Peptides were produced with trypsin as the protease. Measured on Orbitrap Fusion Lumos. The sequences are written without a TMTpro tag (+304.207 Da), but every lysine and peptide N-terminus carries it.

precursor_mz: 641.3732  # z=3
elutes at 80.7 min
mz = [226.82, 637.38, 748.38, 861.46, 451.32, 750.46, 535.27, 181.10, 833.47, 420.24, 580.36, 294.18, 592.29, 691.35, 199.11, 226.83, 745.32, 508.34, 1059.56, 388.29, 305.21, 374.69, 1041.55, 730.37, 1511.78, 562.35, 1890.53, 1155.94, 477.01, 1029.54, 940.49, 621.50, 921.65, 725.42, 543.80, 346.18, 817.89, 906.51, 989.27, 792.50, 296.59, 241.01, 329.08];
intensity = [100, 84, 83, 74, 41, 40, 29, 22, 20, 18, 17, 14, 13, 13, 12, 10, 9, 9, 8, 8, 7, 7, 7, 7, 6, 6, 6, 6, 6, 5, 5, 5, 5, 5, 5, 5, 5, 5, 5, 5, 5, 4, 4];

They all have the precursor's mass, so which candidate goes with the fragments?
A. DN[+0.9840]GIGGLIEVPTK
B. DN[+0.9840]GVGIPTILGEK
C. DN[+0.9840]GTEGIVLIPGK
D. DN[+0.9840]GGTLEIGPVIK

B, sequence DN[+0.9840]GVGIPTILGEK. In terms of matched b and y ions, the counts are 4 for A, 11 for B, 5 for C and 4 for D.

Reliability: 0.99
What each peak is:
ion	m/z
y3	637.38
b5	748.38
b6	861.46
y1	451.32
y4	750.46
b2	535.27
int. PT-H2O	181.10
a6	833.47
b1	420.24
y2	580.36
b3	592.29
b4	691.35
int. PT	199.11
b8	1059.56
intact tag	305.21
b8-H2O	1041.55
b5-H2O	730.37
y2-H2O	562.35